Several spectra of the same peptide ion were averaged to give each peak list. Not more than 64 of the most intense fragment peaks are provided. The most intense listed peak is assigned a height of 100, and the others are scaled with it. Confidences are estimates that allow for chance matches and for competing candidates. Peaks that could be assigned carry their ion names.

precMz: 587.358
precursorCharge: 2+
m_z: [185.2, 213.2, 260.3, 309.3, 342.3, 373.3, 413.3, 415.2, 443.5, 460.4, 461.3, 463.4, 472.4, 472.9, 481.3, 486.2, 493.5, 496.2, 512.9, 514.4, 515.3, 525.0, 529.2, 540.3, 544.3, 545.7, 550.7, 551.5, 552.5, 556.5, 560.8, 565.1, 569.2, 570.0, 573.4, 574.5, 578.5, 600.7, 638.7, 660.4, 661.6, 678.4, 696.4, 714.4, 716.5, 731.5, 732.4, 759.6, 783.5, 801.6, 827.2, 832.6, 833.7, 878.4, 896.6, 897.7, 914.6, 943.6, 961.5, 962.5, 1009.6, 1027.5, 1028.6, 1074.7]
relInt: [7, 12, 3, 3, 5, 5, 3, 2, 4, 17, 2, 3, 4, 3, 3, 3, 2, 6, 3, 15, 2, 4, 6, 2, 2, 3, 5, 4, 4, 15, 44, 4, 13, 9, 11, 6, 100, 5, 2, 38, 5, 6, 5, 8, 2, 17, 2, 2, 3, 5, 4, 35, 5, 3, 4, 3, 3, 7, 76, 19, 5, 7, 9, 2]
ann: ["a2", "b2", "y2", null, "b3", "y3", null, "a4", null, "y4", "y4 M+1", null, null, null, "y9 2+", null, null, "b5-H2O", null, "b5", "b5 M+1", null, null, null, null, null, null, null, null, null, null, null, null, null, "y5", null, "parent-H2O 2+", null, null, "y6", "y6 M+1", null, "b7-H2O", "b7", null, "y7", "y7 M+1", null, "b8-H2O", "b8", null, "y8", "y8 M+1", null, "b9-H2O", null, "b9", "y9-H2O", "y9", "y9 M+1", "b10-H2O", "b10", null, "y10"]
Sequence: VLETASLSLLK
Reliability: 0.99
Calculated monoisotopic mass: 1172.7016 Da
Bonds covered: 10 of 10
Protein match: SAGA complex/NuA4 acetyltransferase complex subunit Tra1 (tra1, Q9HFE8)
Residues whose order the peaks leave open: none

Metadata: organism=Schizosaccharomyces pombe. Fragmentation method: CID. Low-resolution MS/MS; allow 0.5 m/z on fragment masses.